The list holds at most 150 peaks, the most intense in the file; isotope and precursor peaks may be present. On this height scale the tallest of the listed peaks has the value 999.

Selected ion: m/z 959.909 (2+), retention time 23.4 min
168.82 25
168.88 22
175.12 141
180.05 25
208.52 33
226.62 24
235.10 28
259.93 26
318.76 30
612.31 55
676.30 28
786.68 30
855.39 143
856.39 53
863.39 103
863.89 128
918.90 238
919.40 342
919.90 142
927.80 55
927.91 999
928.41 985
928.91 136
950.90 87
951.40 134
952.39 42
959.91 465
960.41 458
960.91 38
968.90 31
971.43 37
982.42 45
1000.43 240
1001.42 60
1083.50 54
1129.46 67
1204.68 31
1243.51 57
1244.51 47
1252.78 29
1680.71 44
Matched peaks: y1 (175.12); y6-64 (612.31); y6 (676.30); y8-64 (855.39); y8-64 M+1 (856.39); parent-64^2+ (927.91); parent-64^2+ M+1 (928.41); parent-64^2+ M+2 (928.91); parent-18^2+ (950.90); parent-17^2+ (951.40); parent^2+ (959.91); parent^2+ M+1 (960.41); parent^2+ M+2 (960.91); b8-18 (982.42); b8 (1000.43); b8 M+1 (1001.42); y10-64 (1083.50); b9 (1129.46); b10 (1243.51); b10 M+1 (1244.51); b15-64 (1680.71)
Plausible peptides:
#1 ENRENEIDENPAM[+15.9949]ADR, 0.90
Modifications: oxidation on M13; Formula: C74H119N25O33S; Intensity explained: 75%; Species: Flavobacterium johnsoniae; Precursor neutral mass: 1917.803 Da; Stretches of unproven order: E1-D8, P11-D15

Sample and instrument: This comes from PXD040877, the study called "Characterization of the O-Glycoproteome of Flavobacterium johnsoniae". Taxon: Flavobacterium johnsoniae UW101. The sample: strain: UW101; extract: SDS-PAGE gel bands, trypsin digest. The digesting enzyme was trypsin. Spectra from Orbitrap Fusion Lumos.